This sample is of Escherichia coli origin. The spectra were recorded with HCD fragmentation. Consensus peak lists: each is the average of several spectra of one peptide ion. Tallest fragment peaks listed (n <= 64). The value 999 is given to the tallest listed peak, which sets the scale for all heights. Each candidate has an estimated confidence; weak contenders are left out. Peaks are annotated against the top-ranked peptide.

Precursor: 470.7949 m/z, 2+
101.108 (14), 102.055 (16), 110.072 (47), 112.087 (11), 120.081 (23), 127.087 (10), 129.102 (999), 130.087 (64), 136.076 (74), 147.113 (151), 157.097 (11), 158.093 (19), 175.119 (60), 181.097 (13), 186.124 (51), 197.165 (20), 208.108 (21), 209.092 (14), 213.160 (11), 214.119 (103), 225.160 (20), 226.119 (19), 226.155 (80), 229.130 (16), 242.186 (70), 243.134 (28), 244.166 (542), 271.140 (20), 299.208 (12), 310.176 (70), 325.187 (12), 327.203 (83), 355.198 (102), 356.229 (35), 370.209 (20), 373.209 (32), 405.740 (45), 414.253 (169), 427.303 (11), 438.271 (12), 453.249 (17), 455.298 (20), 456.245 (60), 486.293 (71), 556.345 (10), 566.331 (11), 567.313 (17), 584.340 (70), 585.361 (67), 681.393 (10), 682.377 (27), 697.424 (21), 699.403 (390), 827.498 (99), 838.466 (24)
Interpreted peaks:
- 147.113: y(1)
- 244.166: y(2)
- 373.209: y(3)
- 486.293: y(4)
- 585.361: y(5)
- 699.403: y(6)
- 827.498: y(7)
- 414.253: y(7)++
- 242.186: b(2)
- 356.229: b(3)
- 455.298: b(4)
- 697.424: b(6)
- 129.102: y(1)-H2O
- 130.087: y(1)-NH3
- 226.155: y(2)-H2O
- 355.198: y(3)-H2O
- 681.393: y(6)-H2O
- 682.377: y(6)-NH3
- 405.740: y(7)-NH3++
- 225.160: b(2)-NH3
- 438.271: b(4)-NH3
- 427.303: a(4)
- 186.124: int. NV-CO
- 213.160: int. VL
- 214.119: int. NV
- 243.134: int. LE
- 327.203: int. NVL
- 456.245: int. NVLE
- 101.108: imm(K)
- 102.055: imm(E)
Best candidate: IKNVLEPK (prob. 99%)
Formula: C43H77N11O12 | Share of listed intensity explained: 84% | Bonds covered: 7 of 7 | Residues whose order the peaks leave open: none